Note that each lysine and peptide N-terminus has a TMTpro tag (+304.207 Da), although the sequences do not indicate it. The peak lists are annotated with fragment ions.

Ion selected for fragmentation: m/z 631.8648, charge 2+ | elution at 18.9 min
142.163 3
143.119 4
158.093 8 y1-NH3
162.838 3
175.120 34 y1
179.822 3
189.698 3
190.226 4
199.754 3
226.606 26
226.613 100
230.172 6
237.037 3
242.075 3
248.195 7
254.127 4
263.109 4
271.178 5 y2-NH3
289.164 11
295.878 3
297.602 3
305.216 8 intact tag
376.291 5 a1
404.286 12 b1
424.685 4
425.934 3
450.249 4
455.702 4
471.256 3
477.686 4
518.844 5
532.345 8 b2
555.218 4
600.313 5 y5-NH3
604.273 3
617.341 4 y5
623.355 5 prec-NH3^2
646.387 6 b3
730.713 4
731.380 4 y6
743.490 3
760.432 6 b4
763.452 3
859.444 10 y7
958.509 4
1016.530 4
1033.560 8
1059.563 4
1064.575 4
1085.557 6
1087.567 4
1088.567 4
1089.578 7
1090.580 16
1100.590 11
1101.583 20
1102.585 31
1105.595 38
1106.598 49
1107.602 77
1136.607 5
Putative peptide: VQNNNTLR (confidence 98%)
Modified residues: only the fixed ones | Matched intensity: 18% | Bonds covered: 5 of 7 | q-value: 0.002 | Neutral mass: 1261.715 Da

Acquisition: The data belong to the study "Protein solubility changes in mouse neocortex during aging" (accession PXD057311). The sample was obtained from Mus musculus. The study examines how protein solubility changes in mouse neocortex during aging, profiling the insoluble proteome (insolubilome) as a readout of proteostasis. Neocortex tissue fractions from mice of different ages were labelled with 18-plex TMT, pooled and fractionated, so every run contains all conditions. Neocortex tissue fractions run on short gels, in-gel trypsin digestion, TMT 18-plex labelling, pooling, basic pH reverse phase fractionation, nano C18 LC-MS/MS (90 min gradient) in data-dependent HCD mode on an Orbitrap. Sample conditions: run type: fraction series; material: neocortex; fraction: basic pH fraction 54. Digestion enzyme: trypsin. Instrument and fragmentation method: Orbitrap Exploris 480, HCD.